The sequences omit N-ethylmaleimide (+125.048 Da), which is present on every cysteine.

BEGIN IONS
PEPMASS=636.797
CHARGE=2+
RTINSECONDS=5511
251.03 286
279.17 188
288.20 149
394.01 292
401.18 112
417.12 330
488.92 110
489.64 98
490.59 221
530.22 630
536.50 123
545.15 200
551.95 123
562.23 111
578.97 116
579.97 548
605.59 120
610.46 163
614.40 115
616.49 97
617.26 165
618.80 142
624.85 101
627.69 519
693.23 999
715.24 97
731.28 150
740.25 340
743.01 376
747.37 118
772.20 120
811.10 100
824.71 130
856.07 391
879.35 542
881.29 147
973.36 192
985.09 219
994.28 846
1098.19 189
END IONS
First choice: DYDWYLELR, 99%
Bonds covered: 7 of 8
Observed mass: 1271.579 Da
Stretches of unproven order: D1-Y2
Fragment ions:
  288.20 y2
  417.12 y3
  530.22 y4
  693.23 y5
  879.35 y6
  994.28 y7
  279.17 b2
  394.01 b3
  579.97 b4
  743.01 b5
  856.07 b6
  985.09 b7
  1098.19 b8
  251.03 a2
  627.69 precursor-H2O^2

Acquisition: The digesting enzyme was trypsin. MS2 spectra: CID, acquired on Orbitrap Fusion Lumos. Fragment masses are of low resolution, good to about 0.5 m/z.